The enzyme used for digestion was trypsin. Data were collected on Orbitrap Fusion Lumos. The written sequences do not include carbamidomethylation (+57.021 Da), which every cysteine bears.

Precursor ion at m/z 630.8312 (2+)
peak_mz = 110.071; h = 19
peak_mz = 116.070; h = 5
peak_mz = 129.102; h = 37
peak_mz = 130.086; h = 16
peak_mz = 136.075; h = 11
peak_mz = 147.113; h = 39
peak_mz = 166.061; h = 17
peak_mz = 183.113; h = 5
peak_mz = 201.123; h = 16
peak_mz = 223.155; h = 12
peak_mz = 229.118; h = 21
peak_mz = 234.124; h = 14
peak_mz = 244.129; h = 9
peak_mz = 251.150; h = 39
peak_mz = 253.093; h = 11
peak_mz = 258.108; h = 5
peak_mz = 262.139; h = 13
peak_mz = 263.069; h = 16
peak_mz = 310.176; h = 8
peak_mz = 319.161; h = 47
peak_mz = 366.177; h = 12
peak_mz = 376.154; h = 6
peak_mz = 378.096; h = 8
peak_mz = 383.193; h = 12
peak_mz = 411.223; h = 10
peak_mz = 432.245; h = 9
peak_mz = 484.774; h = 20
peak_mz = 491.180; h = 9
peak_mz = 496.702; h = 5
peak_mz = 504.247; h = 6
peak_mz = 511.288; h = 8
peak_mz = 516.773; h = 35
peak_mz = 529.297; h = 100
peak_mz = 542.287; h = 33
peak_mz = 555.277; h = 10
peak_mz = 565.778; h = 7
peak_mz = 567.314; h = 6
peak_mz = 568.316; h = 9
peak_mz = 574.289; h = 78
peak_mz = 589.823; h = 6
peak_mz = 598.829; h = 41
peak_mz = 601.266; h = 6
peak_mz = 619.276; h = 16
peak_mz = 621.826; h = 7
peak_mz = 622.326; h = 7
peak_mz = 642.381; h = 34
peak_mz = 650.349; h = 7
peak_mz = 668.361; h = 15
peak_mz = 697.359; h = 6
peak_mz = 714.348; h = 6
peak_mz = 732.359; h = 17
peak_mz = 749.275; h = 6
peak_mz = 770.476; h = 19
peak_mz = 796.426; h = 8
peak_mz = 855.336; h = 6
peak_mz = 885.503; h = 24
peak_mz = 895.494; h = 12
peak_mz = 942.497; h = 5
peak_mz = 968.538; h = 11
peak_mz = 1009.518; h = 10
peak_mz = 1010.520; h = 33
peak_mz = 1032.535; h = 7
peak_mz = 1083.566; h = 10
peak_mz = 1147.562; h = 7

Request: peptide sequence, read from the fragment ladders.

The precursor has m/z 630.8312 and charge 2+, which gives a neutral mass of 1259.648 Da.

Stepping through the y ions from the C-terminus, beginning from water plus a proton (19.018):
y1 147.113: +128.095 = K
y2 262.139: +115.026 = D
y3 319.161: +57.022 = G
y4 432.245: +113.084 = L/I
y5 529.297: +97.052 = P
y6 642.381: +113.084 = L/I
y7 770.476: +128.095 = K
y8 885.503: +115.027 = D
y9 1032.535: +147.032 = M(+15.99)
y10 1147.562: +115.027 = D
End of the y ladder to MH+: 113.09 = L/I

We read the b series from the N-terminus, starting from a proton (1.007):
b2 229.118: +228.111 = a gap, perhaps D + L/I, or E + V, or M + P
b3 376.154: +147.036 = M(+15.99)
b4 491.180: +115.026 = D
b5 619.276: +128.096 = K
b6 732.359: +113.083 = L/I
b8 942.497: +210.138 = a gap, perhaps L/I + P
From the last b ion up to MH+ less water: 300.15 = a gap, not read here

IDM(+15.99)DKLPIGDK, calculated mass 1259.643 Da, is the peptide that was matched. The steps do not tell L from I, so the letters chosen there are not shown by the ladders.

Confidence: very strong
Identified fragments:
147.113	y(1)
262.139	y(2)
319.161	y(3)
432.245	y(4)
529.297	y(5)
642.381	y(6)
770.476	y(7)
885.503	y(8)
1032.535	y(9)
516.773	y(9)^2
1147.562	y(10)
574.289	y(10)^2
229.118	b(2)
376.154	b(3)
491.180	b(4)
619.276	b(5)
732.359	b(6)
942.497	b(8)
129.102	y(1)-H2O
130.086	y(1)-NH3
244.129	y(2)-H2O
511.288	y(5)-H2O
968.538	y(9)-CH4SO
484.774	y(9)-CH4SO^2
1083.566	y(10)-CH4SO
542.287	y(10)-CH4SO^2
565.778	y(10)-NH3^2
555.277	b(5)-CH4SO
601.266	b(5)-H2O
668.361	b(6)-CH4SO
714.348	b(6)-H2O
201.123	a(2)
598.829	prec-CH4SO^2
621.826	prec-H2O^2
263.069	int DM(+15.99)
378.096	int DM(+15.99)D
383.193	int PIGD
504.247	int M(+15.99)DKL
622.326	prec-H2O^2 13C
Probably mixed in: LHDVVEGVTYK, 2+, precursor 630.33. Ions: b(2) 251.150, y(2) 310.176, b(3) 366.177, y(3) 411.223, y(5) 567.314, y(9) 1009.518